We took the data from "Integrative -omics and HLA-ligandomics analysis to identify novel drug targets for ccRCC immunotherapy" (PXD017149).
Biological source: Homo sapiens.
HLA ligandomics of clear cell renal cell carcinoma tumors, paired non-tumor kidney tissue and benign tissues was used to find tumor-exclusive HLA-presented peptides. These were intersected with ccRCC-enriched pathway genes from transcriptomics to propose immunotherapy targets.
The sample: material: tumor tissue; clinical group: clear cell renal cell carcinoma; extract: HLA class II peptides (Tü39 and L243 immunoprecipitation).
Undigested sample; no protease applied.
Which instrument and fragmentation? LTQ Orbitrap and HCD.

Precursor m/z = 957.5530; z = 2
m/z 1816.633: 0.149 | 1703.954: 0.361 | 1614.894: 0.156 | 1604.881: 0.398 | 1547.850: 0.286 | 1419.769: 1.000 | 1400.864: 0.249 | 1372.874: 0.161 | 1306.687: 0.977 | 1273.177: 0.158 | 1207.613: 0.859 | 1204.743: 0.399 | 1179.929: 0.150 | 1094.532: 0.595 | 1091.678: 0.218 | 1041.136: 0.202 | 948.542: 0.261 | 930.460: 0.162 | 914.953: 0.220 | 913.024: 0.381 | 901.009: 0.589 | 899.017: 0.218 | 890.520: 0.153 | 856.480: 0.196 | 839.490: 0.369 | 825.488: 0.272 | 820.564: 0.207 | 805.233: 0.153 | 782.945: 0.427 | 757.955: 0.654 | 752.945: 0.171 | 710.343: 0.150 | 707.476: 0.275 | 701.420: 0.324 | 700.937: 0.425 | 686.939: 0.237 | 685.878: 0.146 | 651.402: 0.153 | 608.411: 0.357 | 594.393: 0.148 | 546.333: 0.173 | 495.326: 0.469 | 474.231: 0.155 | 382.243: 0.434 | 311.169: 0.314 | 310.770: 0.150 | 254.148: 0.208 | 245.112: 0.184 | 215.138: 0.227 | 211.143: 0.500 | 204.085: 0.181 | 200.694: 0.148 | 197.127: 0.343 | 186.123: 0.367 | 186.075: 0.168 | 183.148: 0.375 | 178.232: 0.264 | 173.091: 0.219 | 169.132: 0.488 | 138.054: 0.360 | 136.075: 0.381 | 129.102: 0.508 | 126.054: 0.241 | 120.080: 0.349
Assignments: 120.080 -> immonium F, 136.075 -> immonium Y, 169.132 -> PV-CO internal, 183.148 -> a2, 186.123 -> GK internal, 197.127 -> PV internal, 211.143 -> b2, 254.148 -> PVG internal, 311.169 -> NPV internal, 382.243 -> PVGK internal, 474.231 -> PVNY internal, 495.326 -> b5, 594.393 -> PVGKLV internal, 608.411 -> b6, 651.402 -> b12^2+, 700.937 -> b13^2+, 707.476 -> b7, 710.343 -> y6, 757.955 -> b14^2+, 820.564 -> b8, 839.490 -> b15^2+, 901.009 -> y16^2+, 913.024 -> b16^2+, 948.542 -> prec-H2O^2+, 1094.532 -> y9, 1204.743 -> b11, 1207.613 -> y10, 1306.687 -> y11, 1372.874 -> a13, 1400.864 -> b13, 1419.769 -> y12, 1547.850 -> y13, 1604.881 -> y14, 1703.954 -> y15
ID: IPVGKLVLNRNPVNYFA
Certainty: confident
Could also be: -
Modified residues: none
Formula: C90H144N24O22
Theoretical neutral mass: 1913.0887 Da
Intensity explained: 68%
Bond coverage: 14 of 16
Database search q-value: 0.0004
Order taken from the database: N9-N11